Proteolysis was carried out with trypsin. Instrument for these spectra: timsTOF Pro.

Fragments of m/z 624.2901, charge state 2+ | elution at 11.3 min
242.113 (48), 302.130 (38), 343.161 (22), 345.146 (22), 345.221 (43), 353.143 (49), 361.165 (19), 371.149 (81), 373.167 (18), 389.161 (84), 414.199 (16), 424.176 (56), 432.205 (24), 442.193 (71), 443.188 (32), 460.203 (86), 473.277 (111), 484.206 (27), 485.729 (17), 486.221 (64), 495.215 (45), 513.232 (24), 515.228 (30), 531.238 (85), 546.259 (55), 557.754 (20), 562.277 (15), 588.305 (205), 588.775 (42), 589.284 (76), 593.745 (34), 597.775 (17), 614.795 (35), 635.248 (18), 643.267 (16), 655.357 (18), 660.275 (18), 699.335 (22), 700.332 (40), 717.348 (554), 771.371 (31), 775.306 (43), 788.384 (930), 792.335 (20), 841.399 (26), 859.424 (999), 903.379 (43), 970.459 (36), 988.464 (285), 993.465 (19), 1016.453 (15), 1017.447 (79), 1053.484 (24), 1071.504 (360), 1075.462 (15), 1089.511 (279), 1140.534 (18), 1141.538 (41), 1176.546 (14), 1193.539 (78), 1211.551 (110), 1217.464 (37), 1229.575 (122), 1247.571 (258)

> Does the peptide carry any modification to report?
No, there is none to report.

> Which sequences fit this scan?
ASTEAAEDQLGR (prob. 0.99)

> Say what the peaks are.
* 242.11 = b3-H2O
* 345.22 = y3
* 371.15 = b4-H2O
* 373.17 = TEAA internal
* 389.16 = b4
* 414.20 = DQLG internal
* 432.21 = a5
* 442.19 = b5-H2O
* 460.20 = b5
* 473.28 = y4
* 485.73 = y9-H2O^2
* 486.22 = y9-NH3^2
* 513.23 = b6-H2O
* 531.24 = b6
* 588.31 = y5
* 588.78 = y11^2
* 660.28 = b7
* 699.34 = y6-H2O
* 700.33 = y6-NH3
* 717.35 = y6
* 771.37 = y7-NH3
* 775.31 = b8
* 788.38 = y7
* 841.40 = y8-H2O
* 859.42 = y8
* 903.38 = b9
* 970.46 = y9-H2O
* 988.46 = y9
* 1016.45 = b10
* 1071.50 = y10-H2O
* 1089.51 = y10
* 1176.55 = y11
* 1247.57 = precursor